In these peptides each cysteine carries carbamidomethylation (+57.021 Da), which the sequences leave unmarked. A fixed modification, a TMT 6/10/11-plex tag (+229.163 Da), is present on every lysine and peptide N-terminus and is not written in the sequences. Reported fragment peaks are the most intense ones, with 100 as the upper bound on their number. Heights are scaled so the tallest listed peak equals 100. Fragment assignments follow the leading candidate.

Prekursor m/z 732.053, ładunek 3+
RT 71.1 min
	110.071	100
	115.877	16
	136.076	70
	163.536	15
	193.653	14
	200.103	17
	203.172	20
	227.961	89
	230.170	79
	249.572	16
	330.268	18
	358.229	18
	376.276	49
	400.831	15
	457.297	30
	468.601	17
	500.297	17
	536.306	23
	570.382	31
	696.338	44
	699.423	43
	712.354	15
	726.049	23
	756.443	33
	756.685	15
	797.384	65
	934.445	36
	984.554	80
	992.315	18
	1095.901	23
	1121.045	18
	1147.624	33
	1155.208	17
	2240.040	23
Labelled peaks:
  376.276 y_1 +K
  536.306 y_2 +C
  696.338 y_3 +C
  797.384 y_4 +T
  934.445 y_5 +H
  358.229 b_1 +Q
  457.297 b_2 +V
  570.382 b_3 +L
  699.423 b_4 +E
  756.443 b_5 +G
  984.554 b_7 +LD
  1147.624 b_8 +Y
  726.049 precursor-18(3+)
  110.071 imm. H
  136.076 imm. Y
  230.170 cleaved tag
Likeliest peptide: QVLEGLDYLHTCCK
Estimated probability: 99%
Chemical formula: C90[13C]8H158N22[15N]2O28S2
Intensity explained: 66%
Backbone bonds with an ion: 12 of 13
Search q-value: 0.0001
Observed mass: 2193.137 Da
Order not shown by the fragments: L6-D7

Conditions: Sample organism: Drosophila melanogaster. 18-24 h embryos lysed in NP40 buffer; anti-HA magnetic bead IP; methanol/chloroform precipitation, trypsin digestion, TMT10plex labelling, pooled; MudPIT (C18/SCX) nanoLC-MS/MS with data-dependent HCD on Orbitrap. The sample: material: embryos; time: 18-24 h after egg laying; extract: anti-HA immunoprecipitation; mixed conditions: BRWD3-HA IP and Oregon-R control IP, 3 replicates each. Cleavage enzyme: trypsin. The mass spectrometer used was Orbitrap Fusion, with HCD as the fragmentation method.